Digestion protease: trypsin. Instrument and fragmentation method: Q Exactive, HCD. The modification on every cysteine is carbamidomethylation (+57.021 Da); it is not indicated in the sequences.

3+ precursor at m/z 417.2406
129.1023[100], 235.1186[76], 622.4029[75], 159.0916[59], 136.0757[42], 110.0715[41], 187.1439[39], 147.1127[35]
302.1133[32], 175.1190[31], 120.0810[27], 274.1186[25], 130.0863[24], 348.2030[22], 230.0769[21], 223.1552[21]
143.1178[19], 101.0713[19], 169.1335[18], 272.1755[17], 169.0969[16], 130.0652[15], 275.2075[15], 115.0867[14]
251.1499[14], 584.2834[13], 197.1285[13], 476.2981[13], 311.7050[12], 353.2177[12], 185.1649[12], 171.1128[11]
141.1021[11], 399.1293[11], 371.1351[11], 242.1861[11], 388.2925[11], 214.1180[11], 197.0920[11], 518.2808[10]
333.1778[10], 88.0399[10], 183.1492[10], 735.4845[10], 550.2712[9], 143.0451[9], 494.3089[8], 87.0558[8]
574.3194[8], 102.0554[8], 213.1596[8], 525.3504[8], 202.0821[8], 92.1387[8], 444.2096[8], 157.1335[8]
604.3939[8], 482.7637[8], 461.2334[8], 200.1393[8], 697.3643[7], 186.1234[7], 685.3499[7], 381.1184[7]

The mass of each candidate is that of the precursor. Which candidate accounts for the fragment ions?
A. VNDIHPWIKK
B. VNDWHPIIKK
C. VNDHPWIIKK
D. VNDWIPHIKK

Candidate D, VNDWIPHIKK.

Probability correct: 99%
Peaks accounted for: y1-H2O at 129.1023; y5 at 622.4029; imm. W at 159.0916; imm. H at 110.0715; y1 at 147.1127; y1-NH3 at 130.0863; int IPH at 348.2030; y2 at 275.2075; int PHIK at 476.2981; y5++ at 311.7050; y3 at 388.2925; b2 at 214.1180; b2-NH3 at 197.0920; imm. D at 88.0399; y6 at 735.4845; imm. N at 87.0558; y4 at 525.3504; a2 at 186.1234